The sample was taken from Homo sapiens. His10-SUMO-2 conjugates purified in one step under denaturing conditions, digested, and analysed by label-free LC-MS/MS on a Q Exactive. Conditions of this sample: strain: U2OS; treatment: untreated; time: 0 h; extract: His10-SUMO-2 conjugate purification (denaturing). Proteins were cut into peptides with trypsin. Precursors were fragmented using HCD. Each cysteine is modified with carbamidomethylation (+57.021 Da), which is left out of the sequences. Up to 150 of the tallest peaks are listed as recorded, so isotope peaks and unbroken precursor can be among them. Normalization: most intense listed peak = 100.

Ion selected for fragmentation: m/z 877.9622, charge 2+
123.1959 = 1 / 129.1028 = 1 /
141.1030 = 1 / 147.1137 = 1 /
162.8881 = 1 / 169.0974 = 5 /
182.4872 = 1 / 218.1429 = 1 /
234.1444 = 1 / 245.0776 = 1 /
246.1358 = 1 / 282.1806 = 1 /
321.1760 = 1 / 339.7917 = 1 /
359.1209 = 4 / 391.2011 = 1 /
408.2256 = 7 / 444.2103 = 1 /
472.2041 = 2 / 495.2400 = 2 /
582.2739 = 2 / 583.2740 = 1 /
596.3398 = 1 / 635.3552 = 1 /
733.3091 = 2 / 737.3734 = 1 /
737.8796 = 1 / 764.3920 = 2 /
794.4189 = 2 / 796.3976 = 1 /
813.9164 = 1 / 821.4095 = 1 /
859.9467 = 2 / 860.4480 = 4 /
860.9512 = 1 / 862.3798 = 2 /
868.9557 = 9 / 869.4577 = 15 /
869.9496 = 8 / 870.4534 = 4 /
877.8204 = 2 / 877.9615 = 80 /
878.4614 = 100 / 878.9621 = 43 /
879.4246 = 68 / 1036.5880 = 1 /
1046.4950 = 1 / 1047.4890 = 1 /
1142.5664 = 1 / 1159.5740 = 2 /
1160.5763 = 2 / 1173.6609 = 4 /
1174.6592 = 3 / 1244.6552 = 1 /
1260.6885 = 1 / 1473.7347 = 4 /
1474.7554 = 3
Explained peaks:
mz,ion
147.11,y1+
234.14,y2+
321.18,y3+
495.24,y5+
582.27,y6+
1046.50,y10+
1159.57,y11+
1473.73,y14+
737.37,y14++
169.10,b2+
282.18,b3+
596.34,b6+
1036.59,b10+
1260.69,b12+
129.10,y1-H2O+
796.40,b16-NH3++
141.10,a2+
868.96,precursor-H2O++
877.96,precursor++
583.27,y6+ iso1
737.88,y14++ iso1
869.46,precursor-H2O++ iso1
878.46,precursor++ iso1
878.96,precursor++ iso2
1047.49,y10+ iso1
1160.58,y11+ iso1
Matches:
#1 PAISNILNRGHSSSSSK | 99%
Modified residues: none
Precursor mass error: +1.6 ppm
Intensity explained: 68%
Source protein: Zinc finger protein 280C (ZNF280C, Q8ND82)
Species: Homo sapiens
Neutral mass: 1753.910 Da
Order not fixed by the main ion series: P1-A2, S4-I6, N8-G10